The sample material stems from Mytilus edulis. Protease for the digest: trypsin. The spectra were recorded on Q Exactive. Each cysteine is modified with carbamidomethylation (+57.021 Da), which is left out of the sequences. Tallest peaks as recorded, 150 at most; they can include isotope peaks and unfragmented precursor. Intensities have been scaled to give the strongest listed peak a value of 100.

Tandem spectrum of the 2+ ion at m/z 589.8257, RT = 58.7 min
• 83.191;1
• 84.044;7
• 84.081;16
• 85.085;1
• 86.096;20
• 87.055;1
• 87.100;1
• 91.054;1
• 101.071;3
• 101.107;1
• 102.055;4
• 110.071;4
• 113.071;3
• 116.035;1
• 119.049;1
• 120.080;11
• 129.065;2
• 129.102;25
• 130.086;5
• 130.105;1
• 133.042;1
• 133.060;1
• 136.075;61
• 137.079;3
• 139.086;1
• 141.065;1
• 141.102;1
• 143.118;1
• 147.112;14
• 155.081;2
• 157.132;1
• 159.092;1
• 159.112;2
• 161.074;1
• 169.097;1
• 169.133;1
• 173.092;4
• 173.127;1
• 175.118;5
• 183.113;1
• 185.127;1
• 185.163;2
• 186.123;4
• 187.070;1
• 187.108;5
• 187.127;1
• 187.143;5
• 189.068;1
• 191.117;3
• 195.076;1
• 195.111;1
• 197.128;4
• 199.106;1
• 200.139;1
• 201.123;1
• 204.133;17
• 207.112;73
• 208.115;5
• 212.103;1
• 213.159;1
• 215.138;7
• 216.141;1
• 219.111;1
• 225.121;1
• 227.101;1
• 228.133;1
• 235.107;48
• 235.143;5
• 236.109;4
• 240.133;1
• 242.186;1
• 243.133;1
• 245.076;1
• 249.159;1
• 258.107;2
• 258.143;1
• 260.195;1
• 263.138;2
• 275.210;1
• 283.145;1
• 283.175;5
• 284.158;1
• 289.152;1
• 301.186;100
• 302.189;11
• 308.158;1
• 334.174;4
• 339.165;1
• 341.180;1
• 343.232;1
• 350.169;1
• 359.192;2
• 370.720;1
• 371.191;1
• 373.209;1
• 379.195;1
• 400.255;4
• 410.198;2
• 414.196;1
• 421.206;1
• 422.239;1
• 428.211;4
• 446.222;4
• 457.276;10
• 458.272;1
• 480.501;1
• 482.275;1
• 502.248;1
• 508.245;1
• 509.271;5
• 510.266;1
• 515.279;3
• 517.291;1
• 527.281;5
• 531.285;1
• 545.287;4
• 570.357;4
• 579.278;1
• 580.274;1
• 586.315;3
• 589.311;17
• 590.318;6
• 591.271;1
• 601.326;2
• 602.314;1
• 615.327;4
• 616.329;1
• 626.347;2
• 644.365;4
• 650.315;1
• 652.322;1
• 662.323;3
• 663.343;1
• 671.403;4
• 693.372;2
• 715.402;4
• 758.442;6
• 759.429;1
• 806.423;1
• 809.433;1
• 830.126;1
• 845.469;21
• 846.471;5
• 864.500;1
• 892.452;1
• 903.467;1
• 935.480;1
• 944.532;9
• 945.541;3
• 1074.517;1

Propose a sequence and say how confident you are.
AYVSSTIGVPGK
How sure: near certain
Close rivals: n/a

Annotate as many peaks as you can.
147.112 is y1; 204.133 is y2; 301.186 is y3; 400.255 is y4; 457.276 is y5; 570.357 is y6; 671.403 is y7; 758.442 is y8; 845.469 is y9; 944.532 is y10; 235.107 is b2; 334.174 is b3; 421.206 is b4; 508.245 is b5; 129.102 is y1-H2O; 130.086 is y1-NH3; 186.123 is y2-H2O; 187.108 is y2-NH3; 283.175 is y3-H2O; 284.158 is y3-NH3; 370.720 is y8-H2O 2+; 207.112 is a2; 155.081 is internal PG; 169.133 is internal VP-CO; 187.143 is internal TI-CO; 197.128 is internal VP; 215.138 is internal TI; 235.143 is internal YV-CO; 263.138 is internal YV; 350.169 is internal YVS; 359.192 is internal STIG; 84.081 is Imm-K-NH3; 86.096 is Imm-L/I; 101.107 is Imm-K; 136.075 is Imm-Y; 85.085 is Imm-K-NH3 isotope; 87.100 is Imm-L/I isotope; 130.105 is y1-H2O isotope; 137.079 is Imm-Y isotope; 187.127 is y2-H2O isotope; 208.115 is a2 isotope; 216.141 is internal TI isotope; 236.109 is b2 isotope; 302.189 is y3 isotope; 846.471 is y9 isotope; 945.541 is y10 isotope

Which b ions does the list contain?
b2, b3, b4 and b5.

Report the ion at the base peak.
The ion y3 gives the peak at m/z 301.186; it corresponds to the last 3 residues (PGK), charge 1+.

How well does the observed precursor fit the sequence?
Against the calculated m/z of 589.8244, the error is +2.2 ppm.